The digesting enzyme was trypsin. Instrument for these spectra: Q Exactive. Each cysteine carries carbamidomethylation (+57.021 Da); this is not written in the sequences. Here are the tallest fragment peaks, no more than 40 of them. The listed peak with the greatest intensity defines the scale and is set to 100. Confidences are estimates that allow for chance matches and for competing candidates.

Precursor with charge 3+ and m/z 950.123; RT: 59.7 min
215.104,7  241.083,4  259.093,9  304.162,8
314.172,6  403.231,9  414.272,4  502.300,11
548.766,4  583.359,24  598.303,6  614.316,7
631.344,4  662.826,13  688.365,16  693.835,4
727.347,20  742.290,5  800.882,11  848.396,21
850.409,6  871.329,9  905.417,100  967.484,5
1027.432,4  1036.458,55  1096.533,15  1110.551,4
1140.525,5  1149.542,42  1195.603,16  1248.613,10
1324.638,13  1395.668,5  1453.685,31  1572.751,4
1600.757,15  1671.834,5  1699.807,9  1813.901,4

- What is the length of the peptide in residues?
  It contains 25 residues.

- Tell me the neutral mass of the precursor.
  First m/z − 1.00728, then × 3: 2847.347 Da.

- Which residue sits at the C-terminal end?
  R = arginine.

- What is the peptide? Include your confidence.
  DVVLRPGDDEVEEFVLMGCGEVVER (prob. 0.99)

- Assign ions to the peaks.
  y2 304.162 | y3 403.231 | y4 502.300 | y5 631.344 | y6 688.365 | y7 848.396 | y8 905.417 | y9 1036.458 | y10 1149.542 | y11 1248.613 | y12 1395.668 | b2 215.104 | b3 314.172 | b5 583.359 | b9 967.484 | b10 1096.533 | b10(2+) 548.766 | b11 1195.603 | b11(2+) 598.303 | b12 1324.638 | b12(2+) 662.826 | b13 1453.685 | b13(2+) 727.347 | b14 1600.757 | b14(2+) 800.882 | b15(2+) 850.409 | y5-17 614.316 | a14 1572.751 | int EE-18 241.083 | int EE 259.093

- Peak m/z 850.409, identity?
  m/z 850.409, ion b15(2+), the first 15 residues (DVVLRPGDDEVEEFV), charge 2+.